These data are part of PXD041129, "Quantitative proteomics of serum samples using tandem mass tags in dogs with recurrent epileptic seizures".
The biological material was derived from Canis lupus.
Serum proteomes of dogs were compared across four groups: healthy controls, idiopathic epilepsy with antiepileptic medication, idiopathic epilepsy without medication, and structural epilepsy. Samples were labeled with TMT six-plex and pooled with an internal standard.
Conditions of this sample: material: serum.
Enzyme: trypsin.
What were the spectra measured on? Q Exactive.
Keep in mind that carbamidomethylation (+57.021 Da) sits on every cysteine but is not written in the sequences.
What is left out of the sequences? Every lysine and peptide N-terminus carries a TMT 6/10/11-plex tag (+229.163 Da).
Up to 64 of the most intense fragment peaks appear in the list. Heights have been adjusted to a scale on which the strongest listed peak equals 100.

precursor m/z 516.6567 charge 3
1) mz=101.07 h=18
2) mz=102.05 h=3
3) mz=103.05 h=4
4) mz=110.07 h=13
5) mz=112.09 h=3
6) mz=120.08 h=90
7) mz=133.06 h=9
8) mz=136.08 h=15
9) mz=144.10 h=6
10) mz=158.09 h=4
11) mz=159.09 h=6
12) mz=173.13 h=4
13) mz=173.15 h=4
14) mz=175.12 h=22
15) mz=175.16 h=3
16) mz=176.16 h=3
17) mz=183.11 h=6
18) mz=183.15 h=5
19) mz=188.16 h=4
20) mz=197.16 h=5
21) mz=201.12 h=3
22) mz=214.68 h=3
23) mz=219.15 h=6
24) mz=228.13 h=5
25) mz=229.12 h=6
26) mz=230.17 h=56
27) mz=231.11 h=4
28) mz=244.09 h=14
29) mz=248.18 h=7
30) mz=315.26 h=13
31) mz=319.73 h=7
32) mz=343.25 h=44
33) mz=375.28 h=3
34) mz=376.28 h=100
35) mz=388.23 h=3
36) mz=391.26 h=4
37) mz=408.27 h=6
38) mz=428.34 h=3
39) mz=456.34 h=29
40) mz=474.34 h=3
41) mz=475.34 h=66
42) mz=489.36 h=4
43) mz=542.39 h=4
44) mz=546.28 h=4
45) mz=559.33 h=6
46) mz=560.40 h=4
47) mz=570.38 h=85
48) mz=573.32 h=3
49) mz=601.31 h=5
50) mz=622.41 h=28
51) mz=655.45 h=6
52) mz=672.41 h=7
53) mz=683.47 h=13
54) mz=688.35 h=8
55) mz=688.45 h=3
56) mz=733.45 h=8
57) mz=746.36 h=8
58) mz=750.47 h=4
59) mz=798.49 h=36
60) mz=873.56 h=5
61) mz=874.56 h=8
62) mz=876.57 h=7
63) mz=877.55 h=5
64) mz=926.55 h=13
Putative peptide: LINIDQFVK (firm)
PTMs: only the fixed ones; Mass error: -0.4 ppm; Backbone bonds with an ion: 8 of 8; Source protein: Apolipoprotein B (APOB, A0A8I3S4D1); Residues: 2096-2104; Neutral mass: 1546.948 Da; Order not shown by the fragments: none
Peak assignments: 101.07 (Q immonium), 120.08 (F immonium), 201.12 (int(ID-CO)), 228.13 (int(IN)), 229.12 (int(ID)), 230.17 (intact tag), 244.09 (int(DQ)), 315.26 (a1), 343.25 (b1), 376.28 (y1), 428.34 (a2), 456.34 (b2), 475.34 (y2), 542.39 (a3), 570.38 (b3), 622.41 (y3), 683.47 (b4), 733.45 (y4-NH3), 750.47 (y4), 798.49 (b5), 926.55 (b6)